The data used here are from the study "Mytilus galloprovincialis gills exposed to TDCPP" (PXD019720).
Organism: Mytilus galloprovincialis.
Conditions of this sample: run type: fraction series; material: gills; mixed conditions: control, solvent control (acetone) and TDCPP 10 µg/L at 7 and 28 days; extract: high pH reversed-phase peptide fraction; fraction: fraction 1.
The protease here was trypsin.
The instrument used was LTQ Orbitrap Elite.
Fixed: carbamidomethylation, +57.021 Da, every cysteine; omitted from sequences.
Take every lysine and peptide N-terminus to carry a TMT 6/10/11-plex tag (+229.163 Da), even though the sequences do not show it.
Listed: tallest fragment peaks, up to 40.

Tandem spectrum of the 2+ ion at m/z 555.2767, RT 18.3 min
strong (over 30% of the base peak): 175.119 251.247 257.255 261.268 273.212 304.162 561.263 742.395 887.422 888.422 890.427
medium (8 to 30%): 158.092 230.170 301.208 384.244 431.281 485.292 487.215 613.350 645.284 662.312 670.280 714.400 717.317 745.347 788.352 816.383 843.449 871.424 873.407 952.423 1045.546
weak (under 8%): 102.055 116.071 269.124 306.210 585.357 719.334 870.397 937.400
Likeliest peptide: AM[+15.9949]TQEER
Conf.: 99%
Molecular formula: C41[13C]4H77N12[15N]O17S
Calculated mass: 1108.5386 Da
Error: +0.3 ppm
Explained intensity: 40%
Bond coverage: 5 of 6
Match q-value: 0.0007
Source protein: RNA helicase (MGAL_10B028600, A0A8B6HFM6)
Protein positions: 348-354
Protein's organism: Mytilus galloprovincialis
Neutral mass: 1108.539 Da
Residues whose order the peaks leave open: Q4-E5
Identified fragments: 102.055 (imm. E) | 158.092 (y1-NH3) | 175.119 (y1) | 230.170 (whole tag) | 273.212 (a1) | 301.208 (b1) | 304.162 (y2) | 384.244 (b2-CH4SO) | 485.292 (b3-CH4SO) | 561.263 (y4) | 613.350 (b4-CH4SO) | 645.284 (y5-NH3) | 662.312 (y5) | 742.395 (b5-CH4SO) | 745.347 (y6-CH4SO)